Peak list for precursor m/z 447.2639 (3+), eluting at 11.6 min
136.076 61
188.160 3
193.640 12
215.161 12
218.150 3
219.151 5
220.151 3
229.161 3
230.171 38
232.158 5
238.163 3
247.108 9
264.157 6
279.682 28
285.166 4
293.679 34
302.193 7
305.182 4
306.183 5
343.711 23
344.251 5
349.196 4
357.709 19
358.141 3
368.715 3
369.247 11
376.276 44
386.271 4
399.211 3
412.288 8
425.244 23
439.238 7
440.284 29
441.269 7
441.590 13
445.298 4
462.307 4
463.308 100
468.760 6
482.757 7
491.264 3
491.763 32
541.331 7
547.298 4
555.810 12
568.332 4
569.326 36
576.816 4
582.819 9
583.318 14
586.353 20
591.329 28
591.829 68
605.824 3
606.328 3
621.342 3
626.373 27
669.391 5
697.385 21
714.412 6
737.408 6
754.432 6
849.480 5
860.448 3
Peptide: [TMT6plex]-RAEQYSK[TMT6plex]
P(correct): 99%
Modified residues: a TMT 6/10/11-plex tag on the N-terminus and a TMT 6/10/11-plex tag on K7
Calculated mass: 1338.7661 Da
Matched intensity: 58%
Peak annotations: y2 (463.308), immonium Y (136.076), y1 (376.276), cleaved tag (230.171), b3-NH3 (569.326), b3 2+ (293.679), b2-NH3 (440.284), y3 (626.373), b4-NH3 (697.385), b3 (586.353), b4 2+ (357.709), precursor-NH3 3+ (441.590), b1 2+ (193.640), b6 2+ (482.757), b5 2+ (439.238), y4 (754.432), b4 (714.412), y4-NH3 (737.408), y2 2+ (232.158), b1 (386.271), b3-NH3 2+ (285.166), y2-H2O (445.298), b4-NH3 2+ (349.196), y4-H2O 2+ (368.715), b2 2+ (229.161), b5-NH3 (860.448), b2-H2O 2+ (220.151)

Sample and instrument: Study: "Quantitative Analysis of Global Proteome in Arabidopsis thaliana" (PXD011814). Biological source: Arabidopsis thaliana. Sample conditions: material: seedling. Protease for the digest: trypsin. Setup: Q Exactive, HCD.